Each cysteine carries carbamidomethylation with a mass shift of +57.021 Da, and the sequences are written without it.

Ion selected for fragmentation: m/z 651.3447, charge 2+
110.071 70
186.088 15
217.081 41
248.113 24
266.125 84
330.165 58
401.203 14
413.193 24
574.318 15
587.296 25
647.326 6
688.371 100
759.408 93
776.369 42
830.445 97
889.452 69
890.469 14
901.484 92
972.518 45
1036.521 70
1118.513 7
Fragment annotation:
688.371  y(6)
759.408  y(7)
830.445  y(8)
901.484  y(9)
972.518  y(10)
217.081  b(2)
330.165  b(3)
401.203  b(4)
Putative peptide: TDLAAAAGLQTNR 99%
Modifications: none
Precursor mass error: +1.0 ppm
Explained intensity: 54%
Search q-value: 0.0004
Species: Pseudomonas putida
Neutral mass: 1300.675 Da
Order not fixed by the main ion series: T1-D2, G8-R13

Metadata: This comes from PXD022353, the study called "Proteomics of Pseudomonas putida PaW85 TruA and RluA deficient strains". The sample analysed here came from Pseudomonas putida KT2440. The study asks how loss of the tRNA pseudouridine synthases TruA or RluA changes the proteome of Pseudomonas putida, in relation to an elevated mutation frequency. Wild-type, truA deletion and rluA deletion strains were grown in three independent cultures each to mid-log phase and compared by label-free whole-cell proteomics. Experimental condition: strain: PaW85 (KT2440 isogenic); material: whole cells; genotype: wild type; medium: M9 glucose + casamino acids; time: mid-log phase. The proteins were cleaved with trypsin. The instrument used was LTQ Orbitrap XL.